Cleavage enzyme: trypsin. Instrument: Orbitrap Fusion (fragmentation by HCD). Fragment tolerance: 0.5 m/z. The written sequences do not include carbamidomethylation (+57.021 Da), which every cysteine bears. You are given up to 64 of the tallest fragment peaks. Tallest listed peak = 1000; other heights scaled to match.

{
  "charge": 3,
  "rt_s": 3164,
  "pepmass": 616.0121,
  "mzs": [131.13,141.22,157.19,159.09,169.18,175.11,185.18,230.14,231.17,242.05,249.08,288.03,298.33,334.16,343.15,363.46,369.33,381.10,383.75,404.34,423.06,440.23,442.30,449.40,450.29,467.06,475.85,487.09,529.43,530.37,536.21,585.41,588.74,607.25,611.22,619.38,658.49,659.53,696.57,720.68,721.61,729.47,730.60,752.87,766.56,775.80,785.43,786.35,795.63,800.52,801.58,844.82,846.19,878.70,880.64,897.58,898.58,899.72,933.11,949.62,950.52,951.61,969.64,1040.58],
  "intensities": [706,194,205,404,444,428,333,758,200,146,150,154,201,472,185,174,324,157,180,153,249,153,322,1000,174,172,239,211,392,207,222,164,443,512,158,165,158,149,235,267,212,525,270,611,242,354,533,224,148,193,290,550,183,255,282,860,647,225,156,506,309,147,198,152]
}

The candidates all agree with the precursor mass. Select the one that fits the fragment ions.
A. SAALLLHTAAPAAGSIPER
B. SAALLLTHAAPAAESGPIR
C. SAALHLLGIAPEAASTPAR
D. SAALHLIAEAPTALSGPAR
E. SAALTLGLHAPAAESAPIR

B
Compare the matched b and y ions: 15 for A, 20 for B, 10 for C, 9 for D and 7 for E.

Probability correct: 99%
Identified fragments: 131.13 = a2, 157.19 = y1-H2O, 159.09 = b2, 175.11 = y1, 230.14 = b3, 343.15 = b4, 404.34 = b8++, 442.30 = y4, 449.40 = y9++, 529.43 = y5, 588.74 = y12++, 658.49 = y6, 729.47 = y7, 730.60 = y7 M+1, 752.87 = y15++, 800.52 = y8, 844.82 = y17++, 878.70 = b9, 897.58 = y9, 949.62 = b10, 950.52 = b10 M+1